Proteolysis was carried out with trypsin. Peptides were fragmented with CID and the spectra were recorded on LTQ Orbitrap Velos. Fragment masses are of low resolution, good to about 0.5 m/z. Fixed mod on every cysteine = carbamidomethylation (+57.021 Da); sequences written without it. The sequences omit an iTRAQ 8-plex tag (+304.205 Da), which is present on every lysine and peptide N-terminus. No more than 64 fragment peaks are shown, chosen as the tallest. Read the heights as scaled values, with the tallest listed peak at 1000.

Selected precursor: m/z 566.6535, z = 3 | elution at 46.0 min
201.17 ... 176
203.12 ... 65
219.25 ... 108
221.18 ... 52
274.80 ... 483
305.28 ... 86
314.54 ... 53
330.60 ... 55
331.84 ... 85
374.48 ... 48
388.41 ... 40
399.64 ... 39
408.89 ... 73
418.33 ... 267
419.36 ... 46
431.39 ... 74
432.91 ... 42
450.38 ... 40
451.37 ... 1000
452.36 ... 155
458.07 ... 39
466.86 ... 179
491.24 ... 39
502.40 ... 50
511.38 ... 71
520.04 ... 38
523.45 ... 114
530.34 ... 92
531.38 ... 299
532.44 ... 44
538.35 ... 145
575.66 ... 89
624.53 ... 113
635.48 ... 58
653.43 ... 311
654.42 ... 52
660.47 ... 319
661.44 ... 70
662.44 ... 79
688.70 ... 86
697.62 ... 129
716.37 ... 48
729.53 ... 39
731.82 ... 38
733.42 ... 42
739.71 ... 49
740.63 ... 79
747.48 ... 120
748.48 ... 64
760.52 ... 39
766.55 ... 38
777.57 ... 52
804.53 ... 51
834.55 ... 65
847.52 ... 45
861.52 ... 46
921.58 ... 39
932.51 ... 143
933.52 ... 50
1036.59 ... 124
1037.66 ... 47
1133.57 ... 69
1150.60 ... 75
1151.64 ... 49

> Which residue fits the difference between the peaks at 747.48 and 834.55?
That is a gap of 87.07, so it matches serine (S) (residue mass 87.03).

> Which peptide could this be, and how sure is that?
* LLESSSDNPK (prob. 99%)

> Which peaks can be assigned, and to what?
* 274.80 = y2++
* 331.84 = y3++
* 418.33 = b1
* 419.36 = b1 M+1
* 432.91 = y5++
* 451.37 = y1
* 452.36 = y1 M+1
* 520.04 = y7++
* 530.34 = y2-H2O
* 531.38 = b2
* 532.44 = b2 M+1
* 624.53 = b9++
* 660.47 = b3
* 661.44 = b3 M+1
* 662.44 = y3
* 729.53 = b4-H2O
* 747.48 = b4
* 748.48 = b4 M+1
* 777.57 = y4
* 834.55 = b5
* 847.52 = y5-NH3
* 921.58 = b6
* 1036.59 = b7
* 1037.66 = b7 M+1
* 1133.57 = b8-NH3
* 1150.60 = b8
* 1151.64 = b8 M+1

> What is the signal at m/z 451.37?
m/z 451.37 is assigned as y1, that is, the last residue (K), charge 1+.

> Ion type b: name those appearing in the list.
b1, b2, b3, b4, b5, b6, b7, b8 and b9.

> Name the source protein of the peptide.
DNA-dependent protein kinase catalytic subunit (Prkdc, D3ZTN0, Rattus norvegicus), residues 1579 to 1588 (shared; other genes: 1).

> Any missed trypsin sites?
No missed sites.